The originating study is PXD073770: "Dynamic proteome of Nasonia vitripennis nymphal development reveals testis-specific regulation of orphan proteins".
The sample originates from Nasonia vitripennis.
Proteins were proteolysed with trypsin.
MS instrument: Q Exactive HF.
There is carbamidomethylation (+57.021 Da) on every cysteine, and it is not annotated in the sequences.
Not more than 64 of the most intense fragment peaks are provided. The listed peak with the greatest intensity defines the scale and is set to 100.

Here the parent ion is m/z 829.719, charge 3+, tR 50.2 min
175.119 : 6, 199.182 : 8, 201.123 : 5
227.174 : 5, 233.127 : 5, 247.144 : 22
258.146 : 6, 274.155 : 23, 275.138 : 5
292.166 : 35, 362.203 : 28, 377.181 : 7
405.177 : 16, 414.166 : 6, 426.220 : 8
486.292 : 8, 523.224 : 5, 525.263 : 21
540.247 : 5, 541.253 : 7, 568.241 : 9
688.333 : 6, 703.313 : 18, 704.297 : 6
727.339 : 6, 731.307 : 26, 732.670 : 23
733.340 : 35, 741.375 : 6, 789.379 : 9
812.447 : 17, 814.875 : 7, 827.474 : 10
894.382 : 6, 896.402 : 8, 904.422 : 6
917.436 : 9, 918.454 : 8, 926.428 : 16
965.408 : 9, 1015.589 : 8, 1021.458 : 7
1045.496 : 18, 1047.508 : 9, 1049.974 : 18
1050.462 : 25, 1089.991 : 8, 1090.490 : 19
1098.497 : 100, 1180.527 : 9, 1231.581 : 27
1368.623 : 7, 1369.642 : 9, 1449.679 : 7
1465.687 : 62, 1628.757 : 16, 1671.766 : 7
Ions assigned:
258.15	y2-NH3+
274.16	b2-H2O+
275.14	b2-NH3+
292.17	b2+
362.20	y3+
405.18	int YPGS
414.17	int SYY
525.26	y4+
568.24	int PGSYY
688.33	y5+
731.31	int PGSYYY
732.67	y17+++
733.34	y11++
789.38	y6+
814.88	y12++
896.40	y13++
917.44	y7+
1021.46	y15++
1045.50	y8+
1049.97	y16++
1089.99	y17-NH3++
1090.49	y17-NH3++ M+1
1098.50	y17++
1231.58	y9+
1368.62	y10+
1465.69	y11+
1628.76	y12+
Proposed peptides:
1. KYPGSYYYPHWQQTYYSQK, 99%
Modifications: none; Formula: C120H155N27O32; Calculated mass: 2486.1331 Da; Protein match: Uncharacterized protein (A0A7M7G0T6); Position in protein: 714-732